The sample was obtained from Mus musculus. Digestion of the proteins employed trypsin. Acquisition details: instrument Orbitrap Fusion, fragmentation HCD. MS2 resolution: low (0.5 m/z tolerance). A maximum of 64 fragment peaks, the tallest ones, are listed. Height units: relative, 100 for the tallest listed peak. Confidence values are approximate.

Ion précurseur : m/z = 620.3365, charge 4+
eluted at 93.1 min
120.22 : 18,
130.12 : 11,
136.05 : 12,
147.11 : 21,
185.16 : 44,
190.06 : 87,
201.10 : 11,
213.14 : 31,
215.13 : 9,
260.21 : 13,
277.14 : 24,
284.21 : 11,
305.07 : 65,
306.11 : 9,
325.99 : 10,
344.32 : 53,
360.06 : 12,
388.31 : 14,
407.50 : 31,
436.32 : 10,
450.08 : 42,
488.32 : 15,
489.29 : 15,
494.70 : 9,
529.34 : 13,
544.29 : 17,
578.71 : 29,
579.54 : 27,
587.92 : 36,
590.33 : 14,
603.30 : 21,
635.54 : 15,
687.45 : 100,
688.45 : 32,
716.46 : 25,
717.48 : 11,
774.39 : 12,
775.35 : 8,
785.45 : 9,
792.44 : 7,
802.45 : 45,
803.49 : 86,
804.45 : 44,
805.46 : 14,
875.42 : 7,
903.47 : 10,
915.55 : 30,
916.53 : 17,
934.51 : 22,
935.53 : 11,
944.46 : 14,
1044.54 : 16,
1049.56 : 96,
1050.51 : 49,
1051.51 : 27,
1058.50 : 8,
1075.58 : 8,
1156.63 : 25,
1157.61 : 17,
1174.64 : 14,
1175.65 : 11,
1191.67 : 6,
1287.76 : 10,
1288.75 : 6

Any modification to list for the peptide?
No, none.

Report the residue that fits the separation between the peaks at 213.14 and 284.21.
The distance between the peaks is 71.07, which fits the residue mass of alanine (A), 71.04.

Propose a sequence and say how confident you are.
LVAVPHGNDIASLFELDPTTLQK
P(correct): 0.98

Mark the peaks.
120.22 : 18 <imm F>,
130.12 : 11 <y1-NH3>,
136.05 : 12 <?>,
147.11 : 21 <y1>,
185.16 : 44 <a2>,
190.06 : 87 <?>,
201.10 : 11 <?>,
213.14 : 31 <b2>,
215.13 : 9 <?>,
260.21 : 13 <?>,
277.14 : 24 <?>,
284.21 : 11 <b3>,
305.07 : 65 <?>,
306.11 : 9 <?>,
325.99 : 10 <?>,
344.32 : 53 <y6 2+>,
360.06 : 12 <?>,
388.31 : 14 <y3>,
407.50 : 31 <?>,
436.32 : 10 <?>,
450.08 : 42 <?>,
488.32 : 15 <?>,
489.29 : 15 <y4>,
494.70 : 9 <?>,
529.34 : 13 <?>,
544.29 : 17 <b11 2+>,
578.71 : 29 <?>,
579.54 : 27 <?>,
587.92 : 36 <b12 2+>,
590.33 : 14 <y5>,
603.30 : 21 <?>,
635.54 : 15 <b13-H2O 2+>,
687.45 : 100 <y6>,
688.45 : 32 <y6 iso1>,
716.46 : 25 <?>,
717.48 : 11 <?>,
774.39 : 12 <?>,
775.35 : 8 <?>,
785.45 : 9 <y7-NH3>,
792.44 : 7 <?>,
802.45 : 45 <y7>,
803.49 : 86 <?>,
804.45 : 44 <?>,
805.46 : 14 <?>,
875.42 : 7 <a9>,
903.47 : 10 <b9>,
915.55 : 30 <y8>,
916.53 : 17 <y8 iso1>,
934.51 : 22 <?>,
935.53 : 11 <?>,
944.46 : 14 <?>,
1044.54 : 16 <y9>,
1049.56 : 96 <?>,
1050.51 : 49 <?>,
1051.51 : 27 <?>,
1058.50 : 8 <?>,
1075.58 : 8 <?>,
1156.63 : 25 <b12-H2O>,
1157.61 : 17 <b12-H2O iso1>,
1174.64 : 14 <?>,
1175.65 : 11 <?>,
1191.67 : 6 <y10>,
1287.76 : 10 <b13>,
1288.75 : 6 <b13 iso1>

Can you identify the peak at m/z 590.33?
The peak at m/z 590.33 is assigned to y5, which represents the last 5 residues (TTLQK), charge 1+.

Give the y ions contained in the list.
y1, y3, y4, y5, y6, y7, y8, y9 and y10.

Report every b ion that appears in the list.
b2, b3, b9, b11, b12 and b13.

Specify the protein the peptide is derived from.
Inositol 1,4,5-trisphosphate-gated calcium channel ITPR3 (Itpr3, P70227), residues 354 to 376.